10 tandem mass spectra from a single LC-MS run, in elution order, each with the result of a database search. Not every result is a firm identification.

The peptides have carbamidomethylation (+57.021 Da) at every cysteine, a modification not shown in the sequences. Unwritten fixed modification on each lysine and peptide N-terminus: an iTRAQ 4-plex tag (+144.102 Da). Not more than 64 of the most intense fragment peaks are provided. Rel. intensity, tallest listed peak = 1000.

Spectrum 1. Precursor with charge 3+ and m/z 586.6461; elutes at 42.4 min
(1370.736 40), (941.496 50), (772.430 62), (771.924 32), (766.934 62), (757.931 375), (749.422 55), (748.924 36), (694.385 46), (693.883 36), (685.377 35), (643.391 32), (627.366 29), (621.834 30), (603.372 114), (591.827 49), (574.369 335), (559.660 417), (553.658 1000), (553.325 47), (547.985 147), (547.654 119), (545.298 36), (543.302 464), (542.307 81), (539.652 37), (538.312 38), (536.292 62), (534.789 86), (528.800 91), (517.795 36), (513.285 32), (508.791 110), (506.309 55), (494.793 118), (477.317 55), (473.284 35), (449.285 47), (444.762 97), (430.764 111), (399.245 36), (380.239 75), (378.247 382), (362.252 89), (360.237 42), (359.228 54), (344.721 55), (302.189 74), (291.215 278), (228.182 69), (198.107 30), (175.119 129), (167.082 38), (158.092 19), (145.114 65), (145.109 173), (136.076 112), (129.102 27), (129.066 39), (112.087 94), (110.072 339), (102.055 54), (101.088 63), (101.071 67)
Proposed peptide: KADREQS(+79.97)PVSK via the M+1 peak - 99%
PTMs: phosphorylation on S7
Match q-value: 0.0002
Observed mass: 1756.916 Da (M+1 peak)
Peak identities:
291.215,y1
378.247,y2
477.317,y3
574.369,y4
603.372,b3
302.189,b3^2+
380.239,b4^2+
444.762,b5^2+
508.791,b6^2+
360.237,y2-H2O
643.391,y5-H3PO4
528.800,y8-H3PO4^2+
621.834,y10-H3PO4^2+
543.302,b7-H3PO4^2+
591.827,b8-H3PO4^2+
553.658,p-H3PO4^3+
101.071,imm. Q
102.055,imm. E
112.087,imm. R-NH3
145.109,cleaved tag

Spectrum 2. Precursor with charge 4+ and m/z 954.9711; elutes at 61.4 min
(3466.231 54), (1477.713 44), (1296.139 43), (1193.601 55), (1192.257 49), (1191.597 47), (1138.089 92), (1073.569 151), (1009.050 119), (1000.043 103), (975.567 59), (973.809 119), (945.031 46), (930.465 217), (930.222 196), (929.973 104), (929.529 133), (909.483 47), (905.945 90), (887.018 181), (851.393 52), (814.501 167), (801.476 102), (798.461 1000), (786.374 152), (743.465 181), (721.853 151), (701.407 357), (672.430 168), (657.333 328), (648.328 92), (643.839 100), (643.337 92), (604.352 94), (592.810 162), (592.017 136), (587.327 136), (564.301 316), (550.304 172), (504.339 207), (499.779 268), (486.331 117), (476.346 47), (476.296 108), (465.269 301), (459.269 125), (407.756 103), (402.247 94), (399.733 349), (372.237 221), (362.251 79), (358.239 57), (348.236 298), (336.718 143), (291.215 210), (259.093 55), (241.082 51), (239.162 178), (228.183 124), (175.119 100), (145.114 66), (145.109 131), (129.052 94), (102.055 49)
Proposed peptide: SKPAAADS(+79.97)EGEEEEEDTAKEKEPPQQGK via the M+2 peak - 99%
PTMs: phosphorylation on S8
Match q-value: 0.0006
Observed mass: 3815.855 Da (M+2 peak)
Peak identities:
291.215,y1
348.236,y2
476.296,y3
604.352,y4
701.407,y5
798.461,y6
399.733,y6^2+
887.018,y12^2+
1009.050,y14^2+
1073.569,y15^2+
1138.089,y16^2+
504.339,b2
672.430,b4
336.718,b4^2+
743.465,b5
372.237,b5^2+
814.501,b6
407.756,b6^2+
929.529,b7
465.269,b7^2+
459.269,y3-NH3
587.327,y4-NH3
1000.043,y14-H2O^2+
1193.601,y17-H2O^2+
486.331,b2-H2O
499.779,b8-H3PO4^2+
564.301,b9-H3PO4^2+
592.810,b10-H3PO4^2+
657.333,b11-H3PO4^2+
721.853,b12-H3PO4^2+
786.374,b13-H3PO4^2+
476.346,a2
929.973,p-H3PO4^4+
241.082,int EE-H2O
259.093,int EE
402.247,int KE
102.055,imm. E
145.109,cleaved tag
930.222,p-H3PO4^4+ isotope
930.465,p-H3PO4^4+ 2nd isotope

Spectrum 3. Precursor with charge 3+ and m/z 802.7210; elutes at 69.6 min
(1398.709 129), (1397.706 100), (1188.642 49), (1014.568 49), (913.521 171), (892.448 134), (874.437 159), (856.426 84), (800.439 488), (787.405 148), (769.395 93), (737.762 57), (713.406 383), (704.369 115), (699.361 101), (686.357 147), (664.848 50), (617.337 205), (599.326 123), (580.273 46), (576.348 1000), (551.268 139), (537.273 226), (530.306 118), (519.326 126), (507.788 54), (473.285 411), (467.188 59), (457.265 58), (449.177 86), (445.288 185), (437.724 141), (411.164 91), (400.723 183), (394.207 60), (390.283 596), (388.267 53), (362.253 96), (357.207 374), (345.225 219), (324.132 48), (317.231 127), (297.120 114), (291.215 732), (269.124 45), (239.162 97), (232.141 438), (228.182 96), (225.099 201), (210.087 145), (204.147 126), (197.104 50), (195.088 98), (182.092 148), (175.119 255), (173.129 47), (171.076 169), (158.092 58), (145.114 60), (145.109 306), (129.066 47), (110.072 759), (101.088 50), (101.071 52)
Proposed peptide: SIQGSSTSSS(+79.97)ASSTLSHGEVK via the M+1 peak - 65% or SIQGSST(+79.97)SSSASSTLSHGEVK via the M+1 peak - 10% or SIQGSSTSS(+79.97)SASSTLSHGEVK via the M+1 peak - 5% or SIQGSSTSSSASS(+79.97)TLSHGEVK via the M+1 peak - 5%
Observed mass: 2405.141 Da (M+1 peak)
Peak identities (top candidate):
291.215,y1
390.283,y2
519.326,y3
576.348,y4
713.406,y5
357.207,y5^2+
800.439,y6
400.723,y6^2+
913.521,y7
457.265,y7^2+
1014.568,y8
507.788,y8^2+
1188.642,y10
232.141,b1
345.225,b2
473.285,b3
530.306,b4
617.337,b5
704.369,b6
892.448,b8
664.848,y12-H3PO4^2+
599.326,b5-H2O
686.357,b6-H2O
787.405,b7-H2O
874.437,b8-H2O
204.147,a1
317.231,a2
445.288,a3
195.088,int HG
197.104,int SH-CO
225.099,int SH
324.132,int HGE
411.164,int SHGE
101.071,imm. Q
110.072,imm. H
145.109,cleaved tag

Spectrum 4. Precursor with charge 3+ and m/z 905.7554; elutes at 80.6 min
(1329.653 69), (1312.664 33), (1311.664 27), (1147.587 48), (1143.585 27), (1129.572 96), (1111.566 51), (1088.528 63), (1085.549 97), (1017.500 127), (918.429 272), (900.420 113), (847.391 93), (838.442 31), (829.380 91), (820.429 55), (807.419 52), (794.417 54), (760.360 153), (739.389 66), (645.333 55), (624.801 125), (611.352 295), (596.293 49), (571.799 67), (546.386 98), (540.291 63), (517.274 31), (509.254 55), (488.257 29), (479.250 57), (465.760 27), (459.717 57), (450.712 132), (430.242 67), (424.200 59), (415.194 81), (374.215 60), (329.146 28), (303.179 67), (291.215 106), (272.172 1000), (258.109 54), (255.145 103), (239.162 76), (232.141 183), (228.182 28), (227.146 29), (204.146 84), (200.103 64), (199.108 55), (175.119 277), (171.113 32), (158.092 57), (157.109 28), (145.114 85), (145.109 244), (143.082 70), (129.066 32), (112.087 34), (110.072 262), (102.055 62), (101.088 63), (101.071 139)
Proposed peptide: SPTSQDSAVAAQEAPGHGTS(+79.97)PLEPR via the M+1 peak - 90% or SPTSQDSAVAAQEAPGHGT(+79.97)SPLEPR via the M+1 peak - 10%
PTMs: phosphorylation on S20
Observed mass: 2714.244 Da (M+1 peak)
Peak identities (top candidate):
175.119,y1
272.172,y2
611.352,y5
232.141,b1
430.242,b3
517.274,b4
645.333,b5
760.360,b6
847.391,b7
918.429,b8
1017.500,b9
1088.528,b10
157.109,y1-H2O
158.092,y1-NH3
255.145,y2-NH3
838.442,y8-H3PO4
488.257,y9-H3PO4^2+
1129.572,y11-H3PO4
1329.653,y13-H3PO4
829.380,b7-H2O
900.420,b8-H2O
204.146,a1
143.082,int AA
171.113,int AV
199.108,int PT
200.103,int AQ
258.109,int QE
329.146,int AQE
101.071,imm. Q
102.055,imm. E
110.072,imm. H
112.087,imm. R-NH3
145.109,cleaved tag

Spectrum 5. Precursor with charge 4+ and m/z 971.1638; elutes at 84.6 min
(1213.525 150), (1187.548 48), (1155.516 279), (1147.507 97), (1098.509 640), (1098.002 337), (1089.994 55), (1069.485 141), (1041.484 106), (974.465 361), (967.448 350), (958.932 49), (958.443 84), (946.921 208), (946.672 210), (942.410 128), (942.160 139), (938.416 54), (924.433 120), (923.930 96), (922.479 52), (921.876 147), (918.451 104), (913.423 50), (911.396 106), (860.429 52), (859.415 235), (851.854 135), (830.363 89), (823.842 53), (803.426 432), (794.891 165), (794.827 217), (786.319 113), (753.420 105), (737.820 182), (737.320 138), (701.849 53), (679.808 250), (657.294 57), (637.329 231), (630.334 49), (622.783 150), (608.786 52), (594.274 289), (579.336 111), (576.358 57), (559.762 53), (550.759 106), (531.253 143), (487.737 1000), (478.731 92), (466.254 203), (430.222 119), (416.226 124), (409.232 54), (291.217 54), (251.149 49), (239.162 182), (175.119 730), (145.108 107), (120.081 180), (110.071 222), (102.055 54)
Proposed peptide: AERETQDSGS(+79.97)GNDDGGFSEEWEAQRDSHLGPHR via the M+1 peak - 95%
PTMs: phosphorylation on S10
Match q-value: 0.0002
Observed mass: 3880.626 Da (M+1 peak)
Peak identities:
175.119,y1
409.232,y3
466.254,y4
579.336,y5
803.426,y7
918.451,y8
637.329,y11^2+
701.849,y12^2+
794.891,y13^2+
859.415,y14^2+
923.930,y15^2+
967.448,y16^2+
1069.485,y18^2+
1098.002,y19^2+
1155.516,y20^2+
251.149,b3^2+
630.334,b4
430.222,b6^2+
974.465,b7
487.737,b7^2+
531.253,b8^2+
559.762,b9^2+
958.443,y16-H2O^2+
958.932,y16-NH3^2+
478.731,b7-H2O^2+
550.759,b9-H2O^2+
1187.548,b10-H3PO4
594.274,b10-H3PO4^2+
622.783,b11-H3PO4^2+
679.808,b12-H3PO4^2+
737.320,b13-H3PO4^2+
794.827,b14-H3PO4^2+
851.854,b16-H3PO4^2+
102.055,imm. E
110.071,imm. H
120.081,imm. F
145.108,cleaved tag
737.820,b13-H3PO4^2+ isotope
924.433,y15^2+ isotope
1098.509,y19^2+ isotope

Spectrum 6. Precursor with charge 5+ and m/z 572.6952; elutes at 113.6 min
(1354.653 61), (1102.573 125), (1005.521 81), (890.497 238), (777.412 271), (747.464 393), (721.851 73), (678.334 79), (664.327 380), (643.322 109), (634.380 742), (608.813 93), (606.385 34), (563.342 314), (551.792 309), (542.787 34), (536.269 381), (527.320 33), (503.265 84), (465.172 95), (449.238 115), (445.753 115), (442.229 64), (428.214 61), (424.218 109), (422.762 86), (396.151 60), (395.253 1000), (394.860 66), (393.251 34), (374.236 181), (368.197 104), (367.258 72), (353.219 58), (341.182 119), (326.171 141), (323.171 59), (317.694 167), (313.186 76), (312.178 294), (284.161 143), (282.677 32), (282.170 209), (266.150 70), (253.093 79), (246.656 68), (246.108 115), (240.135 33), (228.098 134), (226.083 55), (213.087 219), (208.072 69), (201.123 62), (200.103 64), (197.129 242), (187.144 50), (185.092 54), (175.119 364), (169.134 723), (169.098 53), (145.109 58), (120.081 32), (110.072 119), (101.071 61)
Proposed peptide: HIPAALPVSGTLSSS(+79.97)NPDLLQSHHR via the M+1 peak - 55% or HIPAALPVS(+79.97)GTLSSSNPDLLQSHHR via the M+1 peak - 15% or HIPAALPVSGTLS(+79.97)SSNPDLLQSHHR via the M+1 peak - 10% or HIPAALPVSGTLSS(+79.97)SNPDLLQSHHR via the M+1 peak - 10%
Observed mass: 2858.440 Da (M+1 peak)
Peak identities (top candidate):
175.119,y1
312.178,y2
449.238,y3
536.269,y4
664.327,y5
777.412,y6
890.497,y7
445.753,y7^2+
1005.521,y8
503.265,y8^2+
1102.573,y9
551.792,y9^2+
368.197,y9^3+
608.813,y10^2+
282.170,b1
395.253,b2
246.656,b3^2+
563.342,b4
634.380,b5
317.694,b5^2+
747.464,b6
374.236,b6^2+
422.762,b7^2+
542.787,y9-H2O^2+
643.322,y11-H3PO4^2+
367.258,a2
606.385,a5
169.098,int PA
169.134,int PV-CO
185.092,int PD-CO
197.129,int PV
201.123,int LS
213.087,int PD
228.098,int SGT-H2O
240.135,int PAA
246.108,int SGT
266.150,int PVS-H2O
284.161,int PVS
326.171,int PDL
341.182,int PVSG
353.219,int IPAA
442.229,int PVSGT
101.071,imm. Q
110.072,imm. H
145.109,cleaved tag

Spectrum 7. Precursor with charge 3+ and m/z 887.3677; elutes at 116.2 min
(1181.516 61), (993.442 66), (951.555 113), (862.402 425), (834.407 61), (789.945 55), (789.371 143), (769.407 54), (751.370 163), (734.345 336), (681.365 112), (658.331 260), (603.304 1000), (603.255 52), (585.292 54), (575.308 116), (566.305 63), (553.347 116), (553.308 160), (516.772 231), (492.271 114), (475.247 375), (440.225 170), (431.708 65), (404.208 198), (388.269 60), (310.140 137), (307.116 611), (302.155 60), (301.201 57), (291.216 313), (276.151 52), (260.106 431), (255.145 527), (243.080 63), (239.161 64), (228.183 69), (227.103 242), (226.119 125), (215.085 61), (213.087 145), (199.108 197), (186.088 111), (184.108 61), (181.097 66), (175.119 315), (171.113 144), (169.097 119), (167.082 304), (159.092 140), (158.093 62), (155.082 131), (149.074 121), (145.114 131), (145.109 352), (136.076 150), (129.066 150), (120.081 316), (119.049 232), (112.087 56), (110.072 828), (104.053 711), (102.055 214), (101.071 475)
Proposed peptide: MQAQMQMQMQGGDS(+79.97)DSGALGQHV via the M+1 peak - 50% or MQAQMQMQMQGGDSDS(+79.97)GALGQHV via the M+1 peak - 50%
Observed mass: 2659.081 Da (M+1 peak)
Peak identities (top candidate):
255.145,y2
440.225,y4
553.308,y5
681.365,y7
276.151,b1
404.208,b2
475.247,b3
603.304,b4
734.345,b5
862.402,b6
993.442,b7
751.370,y8-NH3
1181.516,y13-H3PO4
585.292,b4-H2O
575.308,a4
834.407,a6
129.066,int GA
158.093,int QG-CO
171.113,int LG
186.088,int QG
260.106,int QM
101.071,imm. Q
104.053,imm. M
110.072,imm. H
145.109,cleaved tag

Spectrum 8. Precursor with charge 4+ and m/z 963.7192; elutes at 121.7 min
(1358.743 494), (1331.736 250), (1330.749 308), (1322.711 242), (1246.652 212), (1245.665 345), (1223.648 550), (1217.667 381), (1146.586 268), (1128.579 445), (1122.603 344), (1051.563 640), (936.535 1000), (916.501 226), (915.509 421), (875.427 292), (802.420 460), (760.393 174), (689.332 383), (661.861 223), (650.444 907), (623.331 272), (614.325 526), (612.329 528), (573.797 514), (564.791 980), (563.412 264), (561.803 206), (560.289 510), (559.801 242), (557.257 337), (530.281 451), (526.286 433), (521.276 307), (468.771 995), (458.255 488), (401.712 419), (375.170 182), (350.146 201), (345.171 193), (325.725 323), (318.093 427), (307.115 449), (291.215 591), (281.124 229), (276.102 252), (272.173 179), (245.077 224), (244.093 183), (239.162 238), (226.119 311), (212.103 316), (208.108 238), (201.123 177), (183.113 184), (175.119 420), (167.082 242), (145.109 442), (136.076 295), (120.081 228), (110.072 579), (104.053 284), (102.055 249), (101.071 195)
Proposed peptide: RGSDELLSGSVLS(+79.97)SPNSNMSGMVVTAN(+0.98)GNDSKK - 90%
PTMs: phosphorylation on S13 and deamidation on N27
Observed mass: 3850.848 Da
Peak identities:
291.215,y1
563.412,y2
650.444,y3
325.725,y3^2+
936.535,y6
468.771,y6^2+
1051.563,y7
526.286,y7^2+
1122.603,y8
561.803,y8^2+
1223.648,y9
612.329,y9^2+
1322.711,y10
661.861,y10^2+
560.289,b4
689.332,b5
345.171,b5^2+
802.420,b6
401.712,b6^2+
915.509,b7
458.255,b7^2+
530.281,b9^2+
1146.586,b10
573.797,b10^2+
1245.665,b11
623.331,b11^2+
1358.743,b12
521.276,b9-H2O^2+
1128.579,b10-H2O
564.791,b10-H2O^2+
614.325,b11-H2O^2+
1217.667,a11
1330.749,a12
183.113,int LS-H2O
201.123,int LS
212.103,int PN
244.093,int AN(+0.98)G
245.077,int DE
276.102,int MSG
375.170,int SGMV
102.055,imm. E
104.053,imm. M
145.109,cleaved tag

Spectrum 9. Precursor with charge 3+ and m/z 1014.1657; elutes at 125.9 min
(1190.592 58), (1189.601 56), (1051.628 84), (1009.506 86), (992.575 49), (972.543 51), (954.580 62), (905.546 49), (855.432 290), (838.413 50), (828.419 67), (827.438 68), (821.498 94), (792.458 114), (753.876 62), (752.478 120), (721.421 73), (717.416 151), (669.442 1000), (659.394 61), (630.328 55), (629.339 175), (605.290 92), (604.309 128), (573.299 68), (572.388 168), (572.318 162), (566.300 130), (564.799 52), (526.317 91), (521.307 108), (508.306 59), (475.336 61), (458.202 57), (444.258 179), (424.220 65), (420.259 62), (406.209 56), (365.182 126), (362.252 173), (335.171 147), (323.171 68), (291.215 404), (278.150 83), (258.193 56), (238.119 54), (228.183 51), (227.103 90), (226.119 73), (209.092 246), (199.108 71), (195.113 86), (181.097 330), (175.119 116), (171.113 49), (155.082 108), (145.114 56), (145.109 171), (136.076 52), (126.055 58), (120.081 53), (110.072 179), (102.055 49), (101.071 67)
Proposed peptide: LGEQGPEPGPTPPQT(+79.97)PT(+79.97)PPSTPPLAK via the M+1 peak - 55% or LGEQGPEPGPT(+79.97)PPQT(+79.97)PTPPSTPPLAK via the M+1 peak - 25% or LGEQGPEPGPT(+79.97)PPQTPT(+79.97)PPSTPPLAK via the M+1 peak - 15%
Observed mass: 3039.475 Da (M+1 peak)
Peak identities (top candidate):
291.215,y1
362.252,y2
475.336,y3
572.388,y4
669.442,y5
954.580,y8
1051.628,y9
526.317,y9^2+
258.193,b1
444.258,b3
572.318,b4
629.339,b5
855.432,b7
1009.506,b9
752.478,y6-H2O
420.259,y7-H2O^2+
838.413,b7-NH3
1189.601,b11-H2O
1190.592,b11-NH3
827.438,a7
155.082,int GP
171.113,int PT-CO
181.097,int PT-H2O
195.113,int PP
199.108,int PT
209.092,int PE-H2O
226.119,int PQ
227.103,int PE
323.171,int PPQ
424.220,int TPPQ
101.071,imm. Q
102.055,imm. E
145.109,cleaved tag

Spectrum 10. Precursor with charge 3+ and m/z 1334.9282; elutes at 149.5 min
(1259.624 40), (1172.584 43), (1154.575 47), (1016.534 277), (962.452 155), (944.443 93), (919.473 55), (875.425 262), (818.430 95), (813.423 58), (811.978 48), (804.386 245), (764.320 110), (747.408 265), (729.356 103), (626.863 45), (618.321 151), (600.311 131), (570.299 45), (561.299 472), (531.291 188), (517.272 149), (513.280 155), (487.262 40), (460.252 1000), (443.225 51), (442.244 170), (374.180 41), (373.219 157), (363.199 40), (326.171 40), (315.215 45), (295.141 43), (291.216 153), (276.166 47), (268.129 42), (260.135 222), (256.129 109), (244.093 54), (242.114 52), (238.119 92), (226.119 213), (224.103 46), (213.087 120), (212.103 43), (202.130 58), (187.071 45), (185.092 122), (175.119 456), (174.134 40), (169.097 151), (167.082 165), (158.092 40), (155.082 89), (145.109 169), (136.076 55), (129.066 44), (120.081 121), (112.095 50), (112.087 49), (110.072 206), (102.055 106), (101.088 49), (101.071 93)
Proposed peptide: DISASEGASPASLM(+15.99)AMGTTS(+79.97)PQLSLSSS(+79.97)PTASVTPSTR via the M+2 peak - 30% or DISASEGASPAS(+79.97)LM(+15.99)AMGTTSPQLSLSSS(+79.97)PTASVTPSTR via the M+2 peak - 15% or DISASEGASPASLM(+15.99)AMGTTSPQLS(+79.97)LSSS(+79.97)PTASVTPSTR via the M+2 peak - 10% or DISASEGASPASLM(+15.99)AMGTTS(+79.97)PQLSLSS(+79.97)SPTASVTPSTR via the M+2 peak - 5%
Observed mass: 4001.763 Da (M+2 peak)
Peak identities (top candidate):
175.119,y1
276.166,y2
363.199,y3
561.299,y5
747.408,y7
818.430,y8
919.473,y9
1016.534,y10
260.135,b1
373.219,b2
460.252,b3
531.291,b4
618.321,b5
804.386,b7
875.425,b8
962.452,b9
158.092,y1-NH3
443.225,y4-NH3
1172.584,y12-H3PO4
1259.624,y13-H3PO4
442.244,b3-H2O
513.280,b4-H2O
600.311,b5-H2O
729.356,b6-H2O
944.443,b9-H2O
129.066,int GA
167.082,int SP-H2O
169.097,int PA
185.092,int SP
187.071,int EG
226.119,int PQ
238.119,int ASP-H2O
256.129,int ASP
101.071,imm. Q
102.055,imm. E
112.087,imm. R-NH3
145.109,cleaved tag

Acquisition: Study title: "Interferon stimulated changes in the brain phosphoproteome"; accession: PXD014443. The sample analysed here came from Mus musculus. Conditions of this sample: material: primary astrocytes; extract: singly phosphorylated peptides; fraction: 2. Enzyme used for proteolysis: trypsin. Instrument | Q Exactive.